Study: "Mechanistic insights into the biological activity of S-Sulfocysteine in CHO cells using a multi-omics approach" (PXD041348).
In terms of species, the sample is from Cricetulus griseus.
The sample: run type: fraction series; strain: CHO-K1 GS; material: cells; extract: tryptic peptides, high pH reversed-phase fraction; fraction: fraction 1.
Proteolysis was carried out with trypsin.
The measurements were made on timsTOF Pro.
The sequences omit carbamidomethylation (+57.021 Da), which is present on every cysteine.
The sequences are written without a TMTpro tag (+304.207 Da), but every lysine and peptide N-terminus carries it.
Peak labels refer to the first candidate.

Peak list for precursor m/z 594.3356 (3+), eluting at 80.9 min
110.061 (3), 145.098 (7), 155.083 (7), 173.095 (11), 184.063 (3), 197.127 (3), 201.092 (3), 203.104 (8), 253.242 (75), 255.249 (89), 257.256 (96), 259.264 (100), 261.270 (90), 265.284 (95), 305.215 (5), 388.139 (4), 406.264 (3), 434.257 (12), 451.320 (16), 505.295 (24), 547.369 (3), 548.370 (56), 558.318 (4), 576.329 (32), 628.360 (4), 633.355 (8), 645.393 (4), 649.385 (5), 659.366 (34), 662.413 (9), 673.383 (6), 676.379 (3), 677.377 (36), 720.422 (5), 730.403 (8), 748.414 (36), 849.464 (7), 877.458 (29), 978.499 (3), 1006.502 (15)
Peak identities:
451.320: y(1) +K
548.370: y(2) +P
662.413: y(3) +N
434.257: b(1) +E
505.295: b(2) +A
576.329: b(3) +A
677.377: b(4) +T
748.414: b(5) +A
877.458: b(6) +E
1006.502: b(7) +E
645.393: y(3)-NH3
558.318: b(3)-H2O
659.366: b(4)-H2O
730.403: b(5)-H2O
406.264: a(1)
649.385: a(4)
720.422: a(5)
849.464: a(6)
978.499: a(7)
305.215: tag ion
Hits: {"EAATAEELNPK": "99%"}
Modified residues: only the fixed ones | Precursor mass error: -0.8 ppm | Bonds covered: 10 of 10 | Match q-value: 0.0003